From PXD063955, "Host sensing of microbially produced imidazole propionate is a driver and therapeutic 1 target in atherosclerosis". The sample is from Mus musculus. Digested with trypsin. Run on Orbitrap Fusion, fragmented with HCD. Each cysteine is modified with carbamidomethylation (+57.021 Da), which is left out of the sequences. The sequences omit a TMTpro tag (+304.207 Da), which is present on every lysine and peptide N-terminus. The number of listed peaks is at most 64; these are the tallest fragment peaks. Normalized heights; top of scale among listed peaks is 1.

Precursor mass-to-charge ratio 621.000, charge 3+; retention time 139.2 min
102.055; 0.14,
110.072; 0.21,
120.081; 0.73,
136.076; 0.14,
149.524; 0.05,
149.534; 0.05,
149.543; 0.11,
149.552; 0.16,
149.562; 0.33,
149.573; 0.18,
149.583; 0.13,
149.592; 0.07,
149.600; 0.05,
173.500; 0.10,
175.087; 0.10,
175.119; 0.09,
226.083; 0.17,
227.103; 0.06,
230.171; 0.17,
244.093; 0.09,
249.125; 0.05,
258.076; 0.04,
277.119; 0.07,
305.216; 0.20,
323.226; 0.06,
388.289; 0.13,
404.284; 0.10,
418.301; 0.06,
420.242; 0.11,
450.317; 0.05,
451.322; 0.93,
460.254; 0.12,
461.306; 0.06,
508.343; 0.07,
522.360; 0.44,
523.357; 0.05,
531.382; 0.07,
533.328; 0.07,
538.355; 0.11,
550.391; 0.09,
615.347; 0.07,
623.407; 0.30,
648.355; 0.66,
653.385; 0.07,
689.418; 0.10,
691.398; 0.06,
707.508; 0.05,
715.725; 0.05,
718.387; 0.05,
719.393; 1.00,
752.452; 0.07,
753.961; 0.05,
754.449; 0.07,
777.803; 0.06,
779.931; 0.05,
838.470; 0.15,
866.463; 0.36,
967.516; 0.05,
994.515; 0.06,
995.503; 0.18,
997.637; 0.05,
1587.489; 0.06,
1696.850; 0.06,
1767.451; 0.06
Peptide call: DLDAFENETAK
ID confidence: very high, 99%
Runners-up: none found
Mods: only the fixed ones
Calculated mass: 1859.9762 Da
Share of listed intensity explained: 60%
Protein: Chromodomain-helicase-DNA-binding protein 1-like (Chd1l, Q9CXF7)
Location: 291-301
Taxon: Mus musculus
Measured neutral mass: 1859.978 Da
Residues whose order the peaks leave open: none
Peak identities: immonium E 102.055 | immonium F 120.081 | EN-H2O internal 226.083 | EN internal 244.093 | FE-CO internal 249.125 | FE internal 277.119 | cleaved tag 305.216 | b1 420.242 | y1 451.322 | y2 522.360 | b2 533.328 | y3 623.407 | b3 648.355 | a4 691.398 | b4 719.393 | y4 752.452 | a5 838.470 | b5 866.463 | a6 967.516 | b6 995.503